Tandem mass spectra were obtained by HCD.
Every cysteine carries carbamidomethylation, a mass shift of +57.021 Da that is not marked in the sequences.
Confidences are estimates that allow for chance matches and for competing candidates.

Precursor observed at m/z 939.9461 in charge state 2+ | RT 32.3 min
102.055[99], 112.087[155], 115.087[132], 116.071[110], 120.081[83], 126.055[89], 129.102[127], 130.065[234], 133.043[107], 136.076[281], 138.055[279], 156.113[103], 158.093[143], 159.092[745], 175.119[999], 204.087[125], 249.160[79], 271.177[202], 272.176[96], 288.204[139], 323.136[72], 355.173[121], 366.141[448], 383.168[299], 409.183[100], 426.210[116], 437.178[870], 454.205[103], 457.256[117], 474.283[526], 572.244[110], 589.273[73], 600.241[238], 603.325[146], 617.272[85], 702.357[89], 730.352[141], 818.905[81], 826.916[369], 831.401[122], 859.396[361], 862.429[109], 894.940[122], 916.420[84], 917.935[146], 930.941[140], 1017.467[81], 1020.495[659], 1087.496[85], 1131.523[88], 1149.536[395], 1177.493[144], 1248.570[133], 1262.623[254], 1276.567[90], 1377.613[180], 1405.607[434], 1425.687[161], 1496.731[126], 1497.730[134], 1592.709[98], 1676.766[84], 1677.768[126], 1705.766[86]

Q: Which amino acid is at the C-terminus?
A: R, that is, arginine.

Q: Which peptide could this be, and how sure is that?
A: [Gln->pyro-Glu]-QDRAYLEGTCVEWLR (confident)

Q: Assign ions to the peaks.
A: 102.06 -> Imm-E, 112.09 -> Imm-R-NH3, 133.04 -> Imm-C(cam), 136.08 -> Imm-Y, 158.09 -> y_1-NH3, 159.09 -> Imm-W, 175.12 -> y_1, 271.18 -> y_2-NH3, 288.20 -> y_2, 355.17 -> a_3, 366.14 -> b_3-NH3, 383.17 -> b_3, 426.21 -> a_4, 437.18 -> b_4-NH3, 454.21 -> b_4, 457.26 -> y_3-NH3, 474.28 -> y_3, 589.27 -> a_5, 600.24 -> b_5-NH3, 603.33 -> y_4, 617.27 -> b_5, 702.36 -> a_6, 730.35 -> b_6, 826.92 -> y_13++, 831.40 -> a_7, 859.40 -> b_7, 862.43 -> y_6, 916.42 -> b_8, 930.94 -> precursor-H2O++, 1017.47 -> b_9, 1020.50 -> y_8, 1131.52 -> y_9-H2O, 1149.54 -> y_9, 1177.49 -> b_10, 1248.57 -> a_11, 1262.62 -> y_10, 1276.57 -> b_11, 1377.61 -> a_12, 1405.61 -> b_12, 1425.69 -> y_11, 1496.73 -> y_12, 1497.73 -> y_12 M+1

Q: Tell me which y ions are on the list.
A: y1, y2, y3, y4, y6, y8, y9, y10, y11, y12 and y13.

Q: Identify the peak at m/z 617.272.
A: m/z 617.272, ion b_5, the first 5 residues (QDRAY), charge 1+.